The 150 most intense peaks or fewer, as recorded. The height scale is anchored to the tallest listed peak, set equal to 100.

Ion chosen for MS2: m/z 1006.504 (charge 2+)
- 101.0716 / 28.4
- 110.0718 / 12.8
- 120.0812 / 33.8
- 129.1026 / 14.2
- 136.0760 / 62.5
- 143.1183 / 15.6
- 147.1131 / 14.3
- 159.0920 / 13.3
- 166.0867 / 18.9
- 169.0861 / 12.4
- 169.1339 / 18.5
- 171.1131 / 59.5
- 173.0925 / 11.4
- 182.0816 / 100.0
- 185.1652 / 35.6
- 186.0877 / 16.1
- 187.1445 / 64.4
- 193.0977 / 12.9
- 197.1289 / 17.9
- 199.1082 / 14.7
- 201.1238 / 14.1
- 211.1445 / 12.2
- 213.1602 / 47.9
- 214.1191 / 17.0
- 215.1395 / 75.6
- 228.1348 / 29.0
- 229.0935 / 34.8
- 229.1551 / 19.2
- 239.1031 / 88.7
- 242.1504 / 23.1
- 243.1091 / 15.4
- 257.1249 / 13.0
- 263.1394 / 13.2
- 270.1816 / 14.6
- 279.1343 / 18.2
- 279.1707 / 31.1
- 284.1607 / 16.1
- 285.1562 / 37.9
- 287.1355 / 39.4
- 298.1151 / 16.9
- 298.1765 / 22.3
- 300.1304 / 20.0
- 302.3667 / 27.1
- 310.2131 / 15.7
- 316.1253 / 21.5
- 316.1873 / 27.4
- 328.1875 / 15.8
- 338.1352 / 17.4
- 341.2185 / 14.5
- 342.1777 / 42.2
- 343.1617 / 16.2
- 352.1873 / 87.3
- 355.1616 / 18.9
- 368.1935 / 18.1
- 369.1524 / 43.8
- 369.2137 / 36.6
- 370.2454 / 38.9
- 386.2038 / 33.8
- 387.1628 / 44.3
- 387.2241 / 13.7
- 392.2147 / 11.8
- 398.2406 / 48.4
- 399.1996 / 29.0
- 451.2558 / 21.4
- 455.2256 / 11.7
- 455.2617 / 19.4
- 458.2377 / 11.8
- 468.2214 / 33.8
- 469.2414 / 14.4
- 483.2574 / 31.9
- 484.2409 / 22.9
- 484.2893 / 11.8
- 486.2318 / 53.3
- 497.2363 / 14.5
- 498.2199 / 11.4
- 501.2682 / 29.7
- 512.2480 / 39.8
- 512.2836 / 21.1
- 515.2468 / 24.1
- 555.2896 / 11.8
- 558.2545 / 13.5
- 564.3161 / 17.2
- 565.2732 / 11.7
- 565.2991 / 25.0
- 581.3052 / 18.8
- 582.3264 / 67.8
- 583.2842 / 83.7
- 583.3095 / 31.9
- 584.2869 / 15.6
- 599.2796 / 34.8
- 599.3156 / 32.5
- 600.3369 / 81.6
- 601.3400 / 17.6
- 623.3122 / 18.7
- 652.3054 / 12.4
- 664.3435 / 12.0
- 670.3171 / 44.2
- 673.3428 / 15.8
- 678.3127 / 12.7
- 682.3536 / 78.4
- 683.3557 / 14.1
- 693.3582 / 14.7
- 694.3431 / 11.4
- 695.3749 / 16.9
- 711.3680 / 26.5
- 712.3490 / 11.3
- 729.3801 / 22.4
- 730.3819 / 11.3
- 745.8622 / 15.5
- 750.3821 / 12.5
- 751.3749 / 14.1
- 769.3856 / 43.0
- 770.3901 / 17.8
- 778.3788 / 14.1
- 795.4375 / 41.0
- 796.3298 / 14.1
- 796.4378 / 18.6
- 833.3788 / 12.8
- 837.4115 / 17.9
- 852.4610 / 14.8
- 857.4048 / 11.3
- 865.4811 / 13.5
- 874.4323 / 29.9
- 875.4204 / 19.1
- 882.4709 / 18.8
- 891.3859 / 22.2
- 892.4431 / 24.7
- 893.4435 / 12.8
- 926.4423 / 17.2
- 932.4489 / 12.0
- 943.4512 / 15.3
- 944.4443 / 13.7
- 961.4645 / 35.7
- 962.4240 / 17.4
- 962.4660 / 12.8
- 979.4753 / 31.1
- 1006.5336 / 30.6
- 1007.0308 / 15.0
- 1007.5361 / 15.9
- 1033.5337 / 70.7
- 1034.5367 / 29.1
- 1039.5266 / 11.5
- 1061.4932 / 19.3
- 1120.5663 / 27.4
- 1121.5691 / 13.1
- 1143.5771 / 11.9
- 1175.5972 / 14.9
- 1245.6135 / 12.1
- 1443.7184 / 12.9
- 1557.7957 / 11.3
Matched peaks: y1 +Y 182.0816; y2 +G 239.1031; y3 +L 352.1873; y4 +V 451.2558; y8 693.3582; y9 +G 750.3821; y10 +S 837.4115; y12 +PV 1033.5337; y13 +S 1120.5663; b2 +TI 215.1395; b3 +T 316.1873; b4 +A 387.2241; b5 +N 501.2682; b6 +V 600.3369; b7 +E 729.3801; b8 +Y 892.4431; b9 +S 979.4753; b11 +PV 1175.5972; b2-H2O 197.1289; b3-H2O 298.1765; b4-H2O 369.2137; b5-H2O 483.2574; b5-NH3 484.2409; b6-H2O 582.3264; b6-NH3 583.3095; b7-H2O 711.3680; b7-NH3 712.3490; b8-H2O 874.4323; b8-NH3 875.4204; b9-H2O 961.4645; b12-NH3 1245.6135; a2 187.1445; int(GGA) 186.0877; int(GAV) 228.1348; int(GGGG) 229.0935; int(GGGA) 243.1091; int(VLG) 270.1816; int(SPV) 284.1607; int(ANV) 285.1562; int(TAN) 287.1355; int(GAVL) 341.2185; int(NVE) 343.1617; int(TANV) 386.2038; int(PVSGGG) 455.2256; immonium Y 136.0760; b6 M+1 601.3400; b7 M+1 730.3819; b8 M+1 893.4435; b9-H2O M+1 962.4660; y12 M+1 1034.5367; y13 M+1 1121.5691
Matches:
1. TITANVEYSPVSGGGGAVLGY (0.99)
PTMs: none | Chemical formula: C89H138N22O31 | Theoretical neutral mass: 2010.9898 Da | Cleavages seen: 15 of 20 | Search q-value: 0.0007 | Measured neutral mass: 2010.993 Da

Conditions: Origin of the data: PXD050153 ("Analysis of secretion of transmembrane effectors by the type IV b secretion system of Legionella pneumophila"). organism=Legionella pneumophila. The study asks how transmembrane-domain effectors of Legionella pneumophila are secreted by the type IVb (Dot/Icm) secretion system. Bacterial crude membranes were separated on a sucrose density gradient into 12 fractions, and fractions were analysed by in-gel digestion and LC-MS/MS to profile effector localisation. Some inner membrane samples were urea-extracted before analysis. Peptides were produced with trypsin as the protease. Instrument used: Q Exactive. Fragmentation used: HCD.